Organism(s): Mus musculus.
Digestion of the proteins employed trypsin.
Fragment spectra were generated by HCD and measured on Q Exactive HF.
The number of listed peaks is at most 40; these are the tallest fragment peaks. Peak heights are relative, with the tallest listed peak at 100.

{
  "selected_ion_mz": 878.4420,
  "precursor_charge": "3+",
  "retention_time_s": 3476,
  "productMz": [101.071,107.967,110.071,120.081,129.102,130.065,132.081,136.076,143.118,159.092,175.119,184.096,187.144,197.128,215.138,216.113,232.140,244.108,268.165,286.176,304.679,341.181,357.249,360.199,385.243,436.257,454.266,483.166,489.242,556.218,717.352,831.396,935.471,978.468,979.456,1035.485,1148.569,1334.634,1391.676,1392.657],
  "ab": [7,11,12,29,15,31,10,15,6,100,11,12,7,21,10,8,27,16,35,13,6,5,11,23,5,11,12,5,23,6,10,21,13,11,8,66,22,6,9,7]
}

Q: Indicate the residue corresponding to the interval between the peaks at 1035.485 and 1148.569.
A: Here the gap is 113.084, a match for leucine or isoleucine (L/I) with its residue mass of 113.084.

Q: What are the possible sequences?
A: LTAVSVGVQGSGWGWLGFNK(succ)EQGR
Confidence: confident
Other possibilities: none close

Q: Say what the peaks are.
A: 101.071: imm. Q | 120.081: imm. F | 159.092: imm. W | 175.119: y1 | 187.144: a2 | 197.128: b2-H2O | 215.138: b2 | 216.113: internal-GW-CO | 232.140: y2 | 244.108: internal-GW | 268.165: b3-H2O | 286.176: b3 | 357.249: a4 | 360.199: y3 | 385.243: b4 | 454.266: b5-H2O | 489.242: y4 | 717.352: y5 | 831.396: y6 | 978.468: y7 | 1035.485: y8 | 1148.569: y9 | 1391.676: y11

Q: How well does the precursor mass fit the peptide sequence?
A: Calculated m/z 878.4417 implies an error of +0.3 ppm.

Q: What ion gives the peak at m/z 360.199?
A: m/z 360.199 is labelled y3, which refers to the last 3 residues (QGR), charge 1+.

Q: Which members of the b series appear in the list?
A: b2, b3 and b4.

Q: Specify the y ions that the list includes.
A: y1, y2, y3, y4, y5, y6, y7, y8, y9 and y11.